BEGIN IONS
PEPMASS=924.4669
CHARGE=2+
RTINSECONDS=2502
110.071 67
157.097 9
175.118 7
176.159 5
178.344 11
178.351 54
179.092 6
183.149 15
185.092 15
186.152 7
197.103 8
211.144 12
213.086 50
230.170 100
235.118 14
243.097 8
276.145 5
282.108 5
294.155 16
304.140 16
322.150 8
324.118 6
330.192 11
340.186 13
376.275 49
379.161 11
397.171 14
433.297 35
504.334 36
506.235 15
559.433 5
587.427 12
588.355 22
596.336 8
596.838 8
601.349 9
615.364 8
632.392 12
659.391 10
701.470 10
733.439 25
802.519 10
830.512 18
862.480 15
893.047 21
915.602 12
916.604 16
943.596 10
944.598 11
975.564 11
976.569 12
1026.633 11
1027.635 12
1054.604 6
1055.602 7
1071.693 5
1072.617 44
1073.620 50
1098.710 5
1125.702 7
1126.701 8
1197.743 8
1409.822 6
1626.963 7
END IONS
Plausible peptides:
#1 [Acetyl]-AEPDPSHPLETQAGK[TMT6plex], 99%
Mods: acetylation on the N-terminus and a TMT 6/10/11-plex tag on K15; Elemental formula: C77[13C]4H127N20[15N]O28; Calculated mass: 1846.9264 Da; Matched intensity: 51%; Source protein: NAD-dependent protein deacetylase sirtuin-2 (SIRT2, Q8IXJ6); Position in protein: 2-16; Species: Homo sapiens; Observed mass: 1846.919 Da
Assigned peaks:
* 376.275 = y1 +K[TMT6plex]
* 433.297 = y2 +G
* 504.334 = y3 +A
* 632.392 = y4 +Q
* 733.439 = y5 +T
* 862.480 = y6 +E
* 975.564 = y7 +L
* 1072.617 = y8 +P
* 243.097 = b2 +[Acetyl]-AE
* 615.364 = y4-NH3
* 1054.604 = y8-H2O
* 596.336 = y9-H2O 2+
* 304.140 = int PSH-H2O
* 322.150 = int PSH
* 340.186 = int PLE
* 397.171 = int PDPS
* 110.071 = Imm-H
* 230.170 = whole tag
* 596.838 = y9-H2O 2+ 13C
* 976.569 = y7 13C
* 1055.602 = y8-H2O 13C
* 1073.620 = y8 13C

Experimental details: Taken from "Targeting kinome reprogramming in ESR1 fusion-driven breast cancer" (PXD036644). Organisms in this study: Homo sapiens and Mus musculus. Conditions of this sample: material: patient-derived xenograft tumor; clinical group: ER-positive breast cancer; fraction: 05. The proteins were cleaved with trypsin. The instrument was LTQ Orbitrap, and the fragmentation method was HCD.